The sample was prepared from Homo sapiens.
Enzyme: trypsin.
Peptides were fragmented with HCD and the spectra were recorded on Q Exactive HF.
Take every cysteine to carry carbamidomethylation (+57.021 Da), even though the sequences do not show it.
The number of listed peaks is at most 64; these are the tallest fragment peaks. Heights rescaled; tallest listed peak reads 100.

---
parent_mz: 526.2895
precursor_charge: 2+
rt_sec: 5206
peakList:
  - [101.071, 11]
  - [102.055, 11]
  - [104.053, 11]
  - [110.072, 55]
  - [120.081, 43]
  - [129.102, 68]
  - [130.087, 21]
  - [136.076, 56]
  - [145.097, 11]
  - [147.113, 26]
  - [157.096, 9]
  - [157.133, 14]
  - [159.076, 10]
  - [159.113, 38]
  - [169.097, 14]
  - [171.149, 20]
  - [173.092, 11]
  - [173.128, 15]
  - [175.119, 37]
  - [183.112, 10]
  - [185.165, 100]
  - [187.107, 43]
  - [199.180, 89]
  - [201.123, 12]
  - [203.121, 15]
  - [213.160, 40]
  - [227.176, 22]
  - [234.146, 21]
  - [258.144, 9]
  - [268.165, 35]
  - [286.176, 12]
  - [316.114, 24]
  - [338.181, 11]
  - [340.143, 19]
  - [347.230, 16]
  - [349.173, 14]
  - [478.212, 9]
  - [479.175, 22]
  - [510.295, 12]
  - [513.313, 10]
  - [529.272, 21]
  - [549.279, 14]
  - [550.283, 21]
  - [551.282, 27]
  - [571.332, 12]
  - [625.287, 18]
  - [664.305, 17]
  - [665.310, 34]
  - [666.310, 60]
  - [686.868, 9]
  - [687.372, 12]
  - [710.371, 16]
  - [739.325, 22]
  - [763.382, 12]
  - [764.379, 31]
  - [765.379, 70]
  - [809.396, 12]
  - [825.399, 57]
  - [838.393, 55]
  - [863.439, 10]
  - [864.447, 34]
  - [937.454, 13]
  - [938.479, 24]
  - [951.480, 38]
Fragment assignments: y1 = 147.113 | y2 = 234.146 | y3 = 347.230 | y4 = 510.295 | y6 = 710.371 | y7 = 825.399 | y8 = 938.479 | b2 = 227.176 | y1-H2O = 129.102 | y1-NH3 = 130.087 | a2 = 199.180 | N[+0.9840]AE internal = 316.114 | N[+0.9840]AEY internal = 479.175 | E immonium = 102.055 | Y immonium = 136.076
Interpretation: LLN[+0.9840]AEYISK - 99%
Modified residues: deamidation on N3
Formula: C48H78N10O16
Calculated mass: 1050.5597 Da
Matched intensity: 29%
Cleavages seen: 7 of 8
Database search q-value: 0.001
Protein match: Actin-binding LIM protein 2 (ABLIM2, Q6H8Q1)
Residues: 186-194
Protein's organism: Homo sapiens
Precursor neutral mass: 1050.564 Da
Residues whose order the peaks leave open: A4-E5